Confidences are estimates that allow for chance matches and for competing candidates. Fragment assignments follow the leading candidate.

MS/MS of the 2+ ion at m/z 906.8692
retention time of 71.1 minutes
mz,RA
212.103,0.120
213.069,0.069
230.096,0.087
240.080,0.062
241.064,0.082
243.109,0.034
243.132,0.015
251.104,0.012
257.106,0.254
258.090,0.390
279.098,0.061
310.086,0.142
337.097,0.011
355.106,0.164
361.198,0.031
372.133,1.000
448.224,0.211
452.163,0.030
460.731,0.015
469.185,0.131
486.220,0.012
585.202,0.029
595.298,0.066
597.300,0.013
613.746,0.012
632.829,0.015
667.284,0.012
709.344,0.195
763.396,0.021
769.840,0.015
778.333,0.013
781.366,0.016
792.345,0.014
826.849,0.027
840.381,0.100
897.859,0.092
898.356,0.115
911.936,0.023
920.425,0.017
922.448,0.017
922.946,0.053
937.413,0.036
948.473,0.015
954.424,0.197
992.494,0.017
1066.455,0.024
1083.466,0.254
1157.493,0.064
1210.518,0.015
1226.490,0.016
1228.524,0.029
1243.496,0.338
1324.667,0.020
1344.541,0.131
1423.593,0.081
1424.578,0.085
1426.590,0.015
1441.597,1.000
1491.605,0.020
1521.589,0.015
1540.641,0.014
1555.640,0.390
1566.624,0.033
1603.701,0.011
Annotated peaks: int(PN) 212.103 | a2 230.096 | b2-H2O 240.080 | b2 258.090 | b3-NH3 355.106 | y2 361.198 | b3 372.133 | b4-NH3 452.163 | b4 469.185 | y4 595.298 | y5 709.344 | y13^2+ 826.849 | y6 840.381 | precursor-H2O^2+ 897.859 | precursor-NH3^2+ 898.356 | y7 954.424 | y8 1083.466 | y9 1243.496 | y10 1344.541 | y11-H2O 1423.593 | y11-NH3 1424.578 | y11 1441.597 | y12 1555.640
First choice: C(+57.02)PNPTC(+57.02)ENMNFSWR
Posterior probability: 99%
Alternatives: -
Mods: carbamidomethylation on C1 and carbamidomethylation on C6
Monoisotopic mass: 1811.7178 Da
Mass error: +3.3 ppm
Matched intensity: 77%
Backbone bonds with an ion: 11 of 13
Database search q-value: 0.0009
Protein match: RNA-binding protein FUS (FUS, P35637)
Location: 428-441
Protein's organism: Homo sapiens
Measured neutral mass: 1811.724 Da
Residues the ladder does not order: F11-S12, W13-R14

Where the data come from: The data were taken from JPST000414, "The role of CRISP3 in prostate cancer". The sample analysed here came from Homo sapiens. The study asks how the secreted protein CRISP3 affects prostate cancer cells. PC3 cells were treated with purified human recombinant CRISP3 or vehicle control for 4 hours, and whole-cell proteomes were measured by data-independent acquisition. Sample details: strain: PC3; material: cells; time: 4 hours; extract: whole cell protein. The protease here was trypsin. Which instrument? Q Exactive Plus.